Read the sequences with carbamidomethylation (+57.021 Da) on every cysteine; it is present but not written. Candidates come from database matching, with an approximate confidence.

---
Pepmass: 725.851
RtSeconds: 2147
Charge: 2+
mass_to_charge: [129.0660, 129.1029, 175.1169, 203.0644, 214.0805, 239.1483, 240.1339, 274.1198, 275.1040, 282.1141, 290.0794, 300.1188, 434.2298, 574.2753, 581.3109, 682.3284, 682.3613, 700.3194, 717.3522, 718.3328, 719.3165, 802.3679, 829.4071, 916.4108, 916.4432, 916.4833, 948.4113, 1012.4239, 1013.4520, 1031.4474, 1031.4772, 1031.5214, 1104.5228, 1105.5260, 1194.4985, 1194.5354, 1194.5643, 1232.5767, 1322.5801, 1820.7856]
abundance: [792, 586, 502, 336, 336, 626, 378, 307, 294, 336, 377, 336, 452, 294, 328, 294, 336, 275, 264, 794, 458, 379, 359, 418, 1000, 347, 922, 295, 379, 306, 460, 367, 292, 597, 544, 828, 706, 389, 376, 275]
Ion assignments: [(175.12, "y1 +R"), (434.23, "y4 +TAS"), (581.31, "y5 +F"), (682.36, "y6 +T"), (829.41, "y7 +F"), (916.44, "y8 +S"), (1031.48, "y9 +D"), (1194.54, "y10 +Y"), (1322.58, "y11 +Q"), (1013.45, "y9-H2O"), (239.15, "b2-H2O"), (240.13, "b2-NH3"), (717.35, "prec-NH3^2+")]
Peptide call: KQYDSFTFTASR
Confidence: 0.99
Calculated mass: 1449.6888 Da
Cleavages seen: 9 of 11
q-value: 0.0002
Source protein: Transmembrane emp24 domain-containing protein 7 (Tmed7, D3YZZ5)
Protein positions: 91-102
Neutral mass: 1449.687 Da
Order not shown by the fragments: T9-S11

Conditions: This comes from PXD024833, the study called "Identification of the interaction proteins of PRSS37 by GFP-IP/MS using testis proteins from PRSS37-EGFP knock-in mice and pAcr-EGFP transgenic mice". The sample was obtained from Mus musculus. Conditions of this sample: material: testis; genotype: PRSS37-EGFP knock-in heterozygous; extract: anti-GFP immunoprecipitation. Proteins were proteolysed with trypsin. Acquired on TripleTOF 5600.